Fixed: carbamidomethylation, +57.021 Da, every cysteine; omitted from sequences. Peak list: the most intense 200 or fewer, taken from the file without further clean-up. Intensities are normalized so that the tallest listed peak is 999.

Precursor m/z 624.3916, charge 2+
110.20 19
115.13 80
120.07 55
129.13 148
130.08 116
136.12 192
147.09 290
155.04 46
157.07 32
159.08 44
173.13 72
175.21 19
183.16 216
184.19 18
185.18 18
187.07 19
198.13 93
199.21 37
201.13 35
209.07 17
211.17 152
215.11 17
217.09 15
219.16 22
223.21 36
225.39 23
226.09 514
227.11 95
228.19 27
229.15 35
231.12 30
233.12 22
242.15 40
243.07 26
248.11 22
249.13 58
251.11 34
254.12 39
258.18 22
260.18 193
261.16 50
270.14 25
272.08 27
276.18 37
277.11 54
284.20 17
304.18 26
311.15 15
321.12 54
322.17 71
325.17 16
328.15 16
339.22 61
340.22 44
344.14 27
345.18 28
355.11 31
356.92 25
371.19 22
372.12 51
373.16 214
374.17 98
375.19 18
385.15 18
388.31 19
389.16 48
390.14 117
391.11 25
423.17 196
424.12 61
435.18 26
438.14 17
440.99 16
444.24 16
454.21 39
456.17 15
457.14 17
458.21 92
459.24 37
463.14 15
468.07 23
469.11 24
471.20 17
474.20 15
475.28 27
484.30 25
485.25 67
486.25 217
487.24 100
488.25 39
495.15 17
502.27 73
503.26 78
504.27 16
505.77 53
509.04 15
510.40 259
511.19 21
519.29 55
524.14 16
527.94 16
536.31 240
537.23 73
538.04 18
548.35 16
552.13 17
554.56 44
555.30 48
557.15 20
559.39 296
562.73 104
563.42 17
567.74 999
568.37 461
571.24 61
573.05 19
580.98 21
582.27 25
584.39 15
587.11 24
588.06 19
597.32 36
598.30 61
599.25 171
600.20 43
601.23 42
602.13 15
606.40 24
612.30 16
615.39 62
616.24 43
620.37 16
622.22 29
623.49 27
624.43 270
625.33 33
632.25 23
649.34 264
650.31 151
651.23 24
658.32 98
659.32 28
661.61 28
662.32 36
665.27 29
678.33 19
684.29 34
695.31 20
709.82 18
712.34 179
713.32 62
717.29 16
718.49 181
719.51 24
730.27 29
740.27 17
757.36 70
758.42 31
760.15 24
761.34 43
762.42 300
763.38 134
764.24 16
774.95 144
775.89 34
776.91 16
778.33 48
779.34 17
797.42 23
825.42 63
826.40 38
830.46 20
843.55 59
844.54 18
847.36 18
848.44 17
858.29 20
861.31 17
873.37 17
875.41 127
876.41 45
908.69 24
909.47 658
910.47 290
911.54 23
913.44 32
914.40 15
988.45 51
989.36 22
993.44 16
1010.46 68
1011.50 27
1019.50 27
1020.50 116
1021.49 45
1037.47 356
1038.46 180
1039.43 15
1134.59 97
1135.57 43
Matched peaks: [(147.09, "y1"), (260.18, "y2"), (423.17, "y3"), (536.31, "y4"), (649.34, "y5"), (762.42, "y6"), (909.47, "y7"), (1037.47, "y8"), (1134.59, "y9"), (567.74, "y9^2+"), (211.17, "b2"), (486.25, "b4"), (599.25, "b5"), (712.34, "b6"), (825.42, "b7"), (988.45, "b8"), (242.15, "y2-H2O"), (1020.50, "y8-NH3"), (321.12, "b3-H2O"), (322.17, "b3-NH3"), (469.11, "b4-NH3"), (582.27, "b5-NH3"), (695.31, "b6-NH3"), (183.16, "a2"), (458.21, "a4"), (120.07, "imm(F)"), (136.12, "imm(Y)"), (424.12, "y3 isotope"), (537.23, "y4 isotope"), (600.20, "b5 isotope"), (713.32, "b6 isotope"), (763.38, "y6 isotope"), (826.40, "b7 isotope"), (910.47, "y7 isotope"), (989.36, "b8 isotope"), (1021.49, "y8-NH3 isotope"), (1038.46, "y8 isotope"), (1135.57, "y9 isotope")]
Best match: LPQFIILYIK
Certainty: secure
Bonds covered: 9 of 9; Species: Drosophila melanogaster

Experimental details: Organisms in this study: Drosophila melanogaster and Homo sapiens. Peptides were produced with trypsin as the protease. Data were collected on Orbitrap Fusion. Fragment tolerance: 0.5 m/z.